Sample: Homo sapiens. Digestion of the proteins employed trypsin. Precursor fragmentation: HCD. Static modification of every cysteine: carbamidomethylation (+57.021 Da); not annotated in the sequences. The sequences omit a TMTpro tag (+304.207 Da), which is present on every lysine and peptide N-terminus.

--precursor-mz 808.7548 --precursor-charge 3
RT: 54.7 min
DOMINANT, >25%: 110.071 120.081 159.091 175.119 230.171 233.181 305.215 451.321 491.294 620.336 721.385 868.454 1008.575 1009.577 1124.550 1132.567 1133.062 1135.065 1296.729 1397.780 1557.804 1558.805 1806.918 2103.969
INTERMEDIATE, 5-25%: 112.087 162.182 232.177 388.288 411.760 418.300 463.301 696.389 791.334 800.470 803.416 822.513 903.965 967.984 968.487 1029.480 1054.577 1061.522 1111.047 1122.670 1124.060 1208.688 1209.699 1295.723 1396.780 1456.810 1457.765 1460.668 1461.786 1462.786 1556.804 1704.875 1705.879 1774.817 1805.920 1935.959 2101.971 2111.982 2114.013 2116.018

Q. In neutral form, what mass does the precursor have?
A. The m/z less the proton mass (1.00728), all multiplied by 3, is 2423.243 Da.

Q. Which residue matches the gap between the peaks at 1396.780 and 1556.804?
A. The separation is 160.024, consistent with cysteine (C) with carbamidomethylation at residue mass 160.031.

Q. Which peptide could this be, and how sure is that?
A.
  WETFCTSSLGETNKR - 0.99

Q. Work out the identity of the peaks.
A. 175.12 [y1], 822.51 [y4], 411.76 [y4²⁺], 1008.58 [y6], 1208.69 [y8], 1295.72 [y9], 1396.78 [y10], 1556.80 [y11], 491.29 [b1], 620.34 [b2], 721.39 [b3], 868.45 [b4], 463.30 [a1], 112.09 [imm. R-NH3], 120.08 [imm. F], 159.09 [imm. W], 305.22 [cleaved tag], 1009.58 [y6 isotope], 1209.70 [y8 isotope], 1296.73 [y9 isotope]

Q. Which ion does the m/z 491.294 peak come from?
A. At m/z 491.294 the ion is b1, which denotes the first residue (W), charge 1+.

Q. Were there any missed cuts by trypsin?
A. The peptide has 1, after K14.

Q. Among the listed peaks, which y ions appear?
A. y1, y4, y6, y8, y9, y10 and y11.

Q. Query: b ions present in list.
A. b1, b2, b3 and b4.